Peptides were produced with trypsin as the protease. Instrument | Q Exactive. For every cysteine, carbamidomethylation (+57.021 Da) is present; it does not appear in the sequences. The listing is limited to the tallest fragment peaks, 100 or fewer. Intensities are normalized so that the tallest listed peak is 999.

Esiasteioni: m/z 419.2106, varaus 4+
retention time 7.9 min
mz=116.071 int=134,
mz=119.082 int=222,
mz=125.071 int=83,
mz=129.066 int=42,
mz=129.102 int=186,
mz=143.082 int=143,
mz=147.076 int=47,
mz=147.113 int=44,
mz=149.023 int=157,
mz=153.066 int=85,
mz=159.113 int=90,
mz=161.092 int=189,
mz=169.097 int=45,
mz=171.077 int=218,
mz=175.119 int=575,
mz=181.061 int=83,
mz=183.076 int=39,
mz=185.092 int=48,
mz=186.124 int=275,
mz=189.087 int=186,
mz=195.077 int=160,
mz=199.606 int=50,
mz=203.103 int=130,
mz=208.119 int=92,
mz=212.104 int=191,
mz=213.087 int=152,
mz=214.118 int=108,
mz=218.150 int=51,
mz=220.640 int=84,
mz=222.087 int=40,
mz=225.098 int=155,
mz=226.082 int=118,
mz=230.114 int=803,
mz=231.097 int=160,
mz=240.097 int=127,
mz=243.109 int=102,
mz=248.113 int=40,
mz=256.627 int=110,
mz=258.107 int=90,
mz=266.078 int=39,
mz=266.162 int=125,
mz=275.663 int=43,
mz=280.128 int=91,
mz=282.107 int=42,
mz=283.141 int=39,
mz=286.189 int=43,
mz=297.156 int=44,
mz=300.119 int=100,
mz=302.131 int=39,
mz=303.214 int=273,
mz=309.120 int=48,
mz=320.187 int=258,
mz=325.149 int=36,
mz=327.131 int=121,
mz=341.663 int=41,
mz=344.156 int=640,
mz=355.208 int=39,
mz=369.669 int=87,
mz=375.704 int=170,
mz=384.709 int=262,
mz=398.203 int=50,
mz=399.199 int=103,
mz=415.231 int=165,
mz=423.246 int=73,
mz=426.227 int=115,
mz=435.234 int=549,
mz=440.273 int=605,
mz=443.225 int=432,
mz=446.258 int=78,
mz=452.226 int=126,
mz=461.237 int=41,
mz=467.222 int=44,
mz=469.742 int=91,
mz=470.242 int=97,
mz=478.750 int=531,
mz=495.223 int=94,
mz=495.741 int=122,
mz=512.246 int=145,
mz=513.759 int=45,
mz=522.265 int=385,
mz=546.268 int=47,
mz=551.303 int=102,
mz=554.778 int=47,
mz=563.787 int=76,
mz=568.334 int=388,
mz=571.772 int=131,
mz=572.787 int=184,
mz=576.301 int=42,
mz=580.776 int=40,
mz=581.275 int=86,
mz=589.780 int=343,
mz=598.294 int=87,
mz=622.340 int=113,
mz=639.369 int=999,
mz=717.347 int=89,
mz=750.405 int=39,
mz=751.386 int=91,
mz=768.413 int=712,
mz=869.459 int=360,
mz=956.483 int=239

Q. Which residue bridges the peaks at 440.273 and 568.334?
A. Here the gap is 128.061, a match for glutamine (Q) with its residue mass of 128.059.

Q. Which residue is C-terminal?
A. R = arginine.

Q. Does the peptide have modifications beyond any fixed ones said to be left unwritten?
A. Modifications to report: none.

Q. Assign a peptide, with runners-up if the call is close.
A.
#1 TQNVSTSSTEAQHKR 99%

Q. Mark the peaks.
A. {"ST-CO internal": 161.092, "ST-H2O internal": 171.077, "y1+": 175.119, "NV-CO internal": 186.124, "ST internal": 189.087, "TE-CO internal": 203.103, "b2-H2O+": 212.104, "b2-NH3+": 213.087, "NV internal": 214.118, "y3++": 220.640, "b2+": 230.114, "TE internal": 231.097, "QN internal": 243.109, "HK internal": 266.162, "y2-NH3+": 286.189, "y2+": 303.214, "y5++": 320.187, "b3-NH3+": 327.131, "b3+": 344.156, "y6-H2O++": 375.704, "y6++": 384.709, "a4+": 415.231, "y3-NH3+": 423.246, "y7-H2O++": 426.227, "y7++": 435.234, "y3+": 440.273, "b4+": 443.225, "y8-H2O++": 469.742, "y8-H2O++ isotope": 470.242, "y8++": 478.750, "b5-H2O+": 512.246, "y9++": 522.265, "y4-NH3+": 551.303, "y10-H2O++": 563.787, "y4+": 568.334, "y10++": 572.787, "y5-NH3+": 622.340, "y5+": 639.369, "y6-H2O+": 750.405, "y6-NH3+": 751.386, "y6+": 768.413, "y7+": 869.459, "y8+": 956.483}

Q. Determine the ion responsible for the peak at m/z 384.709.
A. m/z 384.709 = y6++; the last 6 residues (EAQHKR), charge 2+.

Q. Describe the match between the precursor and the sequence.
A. Referenced to the computed m/z of 419.2105, the error is +0.3 ppm.

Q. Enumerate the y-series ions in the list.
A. y1, y2, y3, y4, y5, y6, y7, y8, y9 and y10.

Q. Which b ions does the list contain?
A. b2, b3 and b4.